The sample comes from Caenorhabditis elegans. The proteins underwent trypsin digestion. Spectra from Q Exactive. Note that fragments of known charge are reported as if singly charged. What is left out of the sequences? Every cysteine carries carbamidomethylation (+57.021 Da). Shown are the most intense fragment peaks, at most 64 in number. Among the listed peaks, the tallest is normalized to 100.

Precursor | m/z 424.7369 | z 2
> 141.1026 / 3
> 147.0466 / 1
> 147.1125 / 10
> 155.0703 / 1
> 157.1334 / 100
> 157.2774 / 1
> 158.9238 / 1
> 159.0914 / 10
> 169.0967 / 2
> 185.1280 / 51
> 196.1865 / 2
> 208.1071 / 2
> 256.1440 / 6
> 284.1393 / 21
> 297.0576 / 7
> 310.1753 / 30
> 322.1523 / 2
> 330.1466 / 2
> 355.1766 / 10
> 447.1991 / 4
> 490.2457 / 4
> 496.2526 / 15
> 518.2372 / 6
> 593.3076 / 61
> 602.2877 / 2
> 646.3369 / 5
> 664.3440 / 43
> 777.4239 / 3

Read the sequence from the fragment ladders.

The neutral mass is 847.459 Da for the 2+ precursor at m/z 424.7369.

y ions: C-terminus first, starting mass water plus a proton (19.018):
y1 147.1125: +128.0947 = K
y2 310.1753: +163.0628 = Y
y3 496.2526: +186.0773 = W
y4 593.3076: +97.0550 = P
y5 664.3440: +71.0364 = A
y6 777.4239: +113.0799 = L/I
From the end of the y ladder to the whole peptide (MH+): 71.04 = A

The spectrum matches ALAPWYK, whose calculated mass is 847.459 Da. Telling L from I takes more than these masses.

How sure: 99%
Peaks accounted for: 147.1125 = y1, 310.1753 = y2, 496.2526 = y3, 593.3076 = y4, 664.3440 = y5, 777.4239 = y6, 185.1280 = b2, 157.1334 = a2, 141.1026 = int. AP-CO, 169.0967 = int. AP, 256.1440 = int. PW-CO, 284.1393 = int. PW, 355.1766 = int. APW, 447.1991 = int. PWY, 518.2372 = int. APWY, 159.0914 = Imm-W